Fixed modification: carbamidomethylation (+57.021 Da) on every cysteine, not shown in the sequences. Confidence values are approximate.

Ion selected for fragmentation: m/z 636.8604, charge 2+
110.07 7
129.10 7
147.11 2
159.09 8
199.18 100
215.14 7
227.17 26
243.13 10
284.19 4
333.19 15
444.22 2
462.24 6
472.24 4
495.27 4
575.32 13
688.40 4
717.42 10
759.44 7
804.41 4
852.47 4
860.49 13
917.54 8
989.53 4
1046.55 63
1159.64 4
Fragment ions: 147.11 -> y1 +K; 333.19 -> y2 +W; 462.24 -> y3 +E; 575.32 -> y4 +I; 688.40 -> y5 +I; 759.44 -> y6 +A; 860.49 -> y7 +T; 989.53 -> y8 +E; 495.27 -> y8^2+; 1046.55 -> y9 +G; 1159.64 -> y10 +L; 227.17 -> b2 +LL; 284.19 -> b3 +G; 129.10 -> y1-18; 444.22 -> y3-18; 199.18 -> a2; 215.14 -> IE-28 internal; 243.13 -> IE internal; 159.09 -> imm W
Best match: LLGETAIIEWK
Probability: 0.99
Formula: C60H97N13O17
Monoisotopic mass: 1271.7125 Da
Precursor mass error: -4.9 ppm
Matched intensity: 89%
Backbone bonds with an ion: 10 of 10
Source protein: DUF2288 domain-containing protein (PP_1142, Q88NR3)
Order not fixed by the main ion series: none

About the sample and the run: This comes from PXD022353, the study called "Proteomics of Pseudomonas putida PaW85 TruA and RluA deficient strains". Sample organism: Pseudomonas putida KT2440. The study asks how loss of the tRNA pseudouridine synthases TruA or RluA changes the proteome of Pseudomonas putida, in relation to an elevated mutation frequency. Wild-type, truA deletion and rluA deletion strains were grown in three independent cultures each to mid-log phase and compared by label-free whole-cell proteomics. Sample conditions: strain: PaW85 (KT2440 isogenic); material: whole cells; genotype: rluA deletion; medium: M9 glucose + casamino acids; time: mid-log phase. The proteins were cleaved with trypsin. The instrument in this experiment was LTQ Orbitrap XL.